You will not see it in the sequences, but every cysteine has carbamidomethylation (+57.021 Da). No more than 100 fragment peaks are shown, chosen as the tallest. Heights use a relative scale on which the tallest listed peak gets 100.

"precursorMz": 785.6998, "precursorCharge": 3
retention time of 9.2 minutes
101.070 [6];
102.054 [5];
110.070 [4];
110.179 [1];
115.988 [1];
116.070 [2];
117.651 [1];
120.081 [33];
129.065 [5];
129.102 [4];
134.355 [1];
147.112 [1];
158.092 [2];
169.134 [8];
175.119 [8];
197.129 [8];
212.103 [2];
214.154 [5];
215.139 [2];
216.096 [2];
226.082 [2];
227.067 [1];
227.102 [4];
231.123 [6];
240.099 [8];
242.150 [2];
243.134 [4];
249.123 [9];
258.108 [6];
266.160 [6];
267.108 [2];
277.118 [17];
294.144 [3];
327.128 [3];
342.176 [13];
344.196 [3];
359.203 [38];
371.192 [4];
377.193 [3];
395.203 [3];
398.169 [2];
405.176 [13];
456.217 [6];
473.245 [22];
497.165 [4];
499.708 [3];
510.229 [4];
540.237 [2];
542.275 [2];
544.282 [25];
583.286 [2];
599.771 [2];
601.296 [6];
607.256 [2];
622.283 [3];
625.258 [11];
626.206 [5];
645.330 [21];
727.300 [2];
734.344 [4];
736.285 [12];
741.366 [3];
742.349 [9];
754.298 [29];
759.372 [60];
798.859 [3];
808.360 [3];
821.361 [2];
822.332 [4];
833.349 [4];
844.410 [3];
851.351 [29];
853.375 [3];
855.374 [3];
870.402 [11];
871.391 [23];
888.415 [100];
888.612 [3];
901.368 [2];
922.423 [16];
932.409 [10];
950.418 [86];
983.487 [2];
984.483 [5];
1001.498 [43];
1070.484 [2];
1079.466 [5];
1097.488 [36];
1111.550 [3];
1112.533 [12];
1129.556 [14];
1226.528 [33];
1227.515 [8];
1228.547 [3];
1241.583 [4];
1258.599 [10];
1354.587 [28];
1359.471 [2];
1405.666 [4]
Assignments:
  101.070 immonium Q
  102.054 immonium E
  110.070 immonium H
  120.081 immonium F
  158.092 y(1)-17
  169.134 internal PV-28
  175.119 y(1)
  197.129 internal PV
  212.103 internal NP
  214.154 internal QI-28
  215.139 internal IE-28
  216.096 internal NT
  227.102 internal EP
  240.099 internal EQ-18
  242.150 internal QI
  243.134 internal IE
  249.123 internal FE-28
  258.108 internal EQ
  266.160 b(2)
  267.108 internal HE
  277.118 internal FE
  342.176 y(3)-17
  344.196 internal PVF
  359.203 y(3)
  371.192 internal EQI
  377.193 b(3)-18
  395.203 b(3)
  405.176 internal FEQ
  456.217 y(4)-17
  473.245 y(4)
  497.165 internal HEDD
  510.229 b(4)
  540.237 b(9)-18(2+)
  544.282 y(5)
  601.296 internal PVFEQ
  625.258 b(5)
  645.330 y(6)
  734.344 b(12)(2+)
  736.285 b(6)-18
  741.366 y(7)-18
  742.349 y(7)-17
  754.298 b(6)
  759.372 y(7)
  798.859 b(13)(2+)
  851.351 b(7)
  870.402 y(8)-18
  871.391 y(8)-17
  888.415 y(8)
  922.423 a(8)
  932.409 b(8)-18
  950.418 b(8)
  983.487 y(9)-18
  1001.498 y(9)
  1097.488 b(9)
  1111.550 y(10)-18
  1112.533 y(10)-17
  1129.556 y(10)
  1226.528 b(10)
  1241.583 y(11)-17
  1258.599 y(11)
  1354.587 b(11)
  1405.666 y(12)
Best candidate: KHEDDEPVFEQIENTANPSR
Posterior probability: 0.99
Mods: none
Chemical formula: C99H151N29O38
Calculated monoisotopic mass: 2354.0775 Da
Error: +0.0 ppm
Intensity explained: 89%
Neutral mass: 2354.078 Da
Stretches of unproven order: K1-H2, P18-S19

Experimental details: Sample details: material: cells. Digested with trypsin. The spectra were recorded on Orbitrap Fusion Lumos.